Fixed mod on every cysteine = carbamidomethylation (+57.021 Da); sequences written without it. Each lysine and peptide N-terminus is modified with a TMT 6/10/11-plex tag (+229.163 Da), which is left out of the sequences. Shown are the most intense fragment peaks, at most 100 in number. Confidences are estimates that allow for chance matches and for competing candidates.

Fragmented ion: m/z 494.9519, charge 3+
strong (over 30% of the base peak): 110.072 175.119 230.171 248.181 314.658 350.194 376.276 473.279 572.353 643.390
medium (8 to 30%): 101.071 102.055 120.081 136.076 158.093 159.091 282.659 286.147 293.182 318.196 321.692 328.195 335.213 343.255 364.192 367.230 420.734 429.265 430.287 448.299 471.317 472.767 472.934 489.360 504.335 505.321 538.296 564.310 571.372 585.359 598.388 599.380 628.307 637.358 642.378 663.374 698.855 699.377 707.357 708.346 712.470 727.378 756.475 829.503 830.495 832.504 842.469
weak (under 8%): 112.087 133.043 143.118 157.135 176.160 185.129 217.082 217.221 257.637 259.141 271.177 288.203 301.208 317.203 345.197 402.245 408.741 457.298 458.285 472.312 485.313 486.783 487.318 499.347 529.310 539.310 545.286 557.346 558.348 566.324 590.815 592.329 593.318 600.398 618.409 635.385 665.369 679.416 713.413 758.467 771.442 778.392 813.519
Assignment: HM[Oxidation]GGVLAVANIR
Confidence: 0.99
Modified residues: oxidation on M2 | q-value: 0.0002 | Protein match: Prolyl endopeptidase (Prep, O70196) | Precursor neutral mass: 1481.834 Da
Explained peaks:
* 175.119 = y1
* 288.203 = y2
* 402.245 = y3
* 473.279 = y4
* 572.353 = y5
* 643.390 = y6
* 756.475 = y7
* 367.230 = b1
* 257.637 = b2(2+)
* 286.147 = b3(2+)
* 628.307 = b4
* 314.658 = b4(2+)
* 727.378 = b5
* 364.192 = b5(2+)
* 420.734 = b6(2+)
* 158.093 = y1-NH3
* 271.177 = y2-NH3
* 564.310 = b4-CH4SO
* 663.374 = b5-CH4SO
* 699.377 = a5
* 110.072 = H immonium
* 112.087 = R-NH3 immonium
* 230.171 = cleaved tag

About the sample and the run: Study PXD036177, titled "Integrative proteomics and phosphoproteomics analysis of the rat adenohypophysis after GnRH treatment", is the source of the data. Organism: Rattus norvegicus. Sample details: material: adenohypophysis; multiplexed conditions: negative control and GnRH (gonadorelin) treated. Enzyme used for proteolysis: trypsin. Instrument used: Q Exactive HF. Fragmentation used: HCD.